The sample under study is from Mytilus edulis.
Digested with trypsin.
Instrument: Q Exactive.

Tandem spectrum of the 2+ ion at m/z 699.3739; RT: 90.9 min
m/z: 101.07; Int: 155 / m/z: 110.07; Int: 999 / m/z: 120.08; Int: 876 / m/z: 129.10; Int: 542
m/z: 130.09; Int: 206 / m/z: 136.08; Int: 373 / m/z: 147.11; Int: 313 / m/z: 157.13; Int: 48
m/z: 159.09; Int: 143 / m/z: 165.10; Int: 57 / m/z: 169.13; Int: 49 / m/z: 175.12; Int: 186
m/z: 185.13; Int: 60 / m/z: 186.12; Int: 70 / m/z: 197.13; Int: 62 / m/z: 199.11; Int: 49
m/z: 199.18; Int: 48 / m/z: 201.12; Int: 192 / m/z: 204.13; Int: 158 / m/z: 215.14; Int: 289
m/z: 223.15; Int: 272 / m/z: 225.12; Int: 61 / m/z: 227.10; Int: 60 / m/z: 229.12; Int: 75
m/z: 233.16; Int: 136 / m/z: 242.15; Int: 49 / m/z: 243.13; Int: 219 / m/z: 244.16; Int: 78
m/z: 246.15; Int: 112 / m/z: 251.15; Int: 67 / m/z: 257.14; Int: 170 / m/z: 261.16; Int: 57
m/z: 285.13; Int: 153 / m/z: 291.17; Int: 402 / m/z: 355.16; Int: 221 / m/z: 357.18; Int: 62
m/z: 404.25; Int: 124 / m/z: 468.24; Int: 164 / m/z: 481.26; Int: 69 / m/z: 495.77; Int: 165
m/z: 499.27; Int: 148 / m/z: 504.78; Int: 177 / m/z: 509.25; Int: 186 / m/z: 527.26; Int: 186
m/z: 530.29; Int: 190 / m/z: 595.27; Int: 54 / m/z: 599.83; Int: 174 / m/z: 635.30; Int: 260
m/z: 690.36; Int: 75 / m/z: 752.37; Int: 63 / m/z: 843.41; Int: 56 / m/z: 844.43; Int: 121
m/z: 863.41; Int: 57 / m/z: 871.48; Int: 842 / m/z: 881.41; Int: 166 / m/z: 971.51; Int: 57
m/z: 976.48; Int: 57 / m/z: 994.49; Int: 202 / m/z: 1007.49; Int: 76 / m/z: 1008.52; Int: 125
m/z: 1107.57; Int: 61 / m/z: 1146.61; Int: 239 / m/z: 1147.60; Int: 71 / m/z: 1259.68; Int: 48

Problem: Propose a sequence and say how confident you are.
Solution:
#1 ELFHPEQLISGK [99%]

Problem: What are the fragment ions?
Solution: y1 at 147.11; y2 at 204.13; y3 at 291.17; y4 at 404.25; y8 at 871.48; y9(2+) at 504.78; b2 at 243.13; b4 at 527.26; b7 at 881.41; b8 at 994.49; b9 at 1107.57; y1-H2O at 129.10; y1-NH3 at 130.09; y2-H2O at 186.12; y9-H2O(2+) at 495.77; b2-H2O at 225.12; b4-H2O at 509.25; b7-H2O at 863.41; b8-H2O at 976.48; a2 at 215.14; a4 at 499.27; p-H2O(2+) at 690.36; internal PE-CO at 199.11; internal IS at 201.12; internal PE at 227.10; internal LF-CO at 233.16; internal QL at 242.15; internal FH-CO at 257.14; internal LF at 261.16; internal FH at 285.13; internal PEQ at 355.16; internal PEQL at 468.24; immonium Q at 101.07; immonium H at 110.07; immonium F at 120.08

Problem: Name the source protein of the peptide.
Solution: TUBA (MEDL_33613, A0A8S3SH29), residues 1088 to 1099.

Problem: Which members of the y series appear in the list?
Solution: y1, y2, y3, y4, y8 and y9.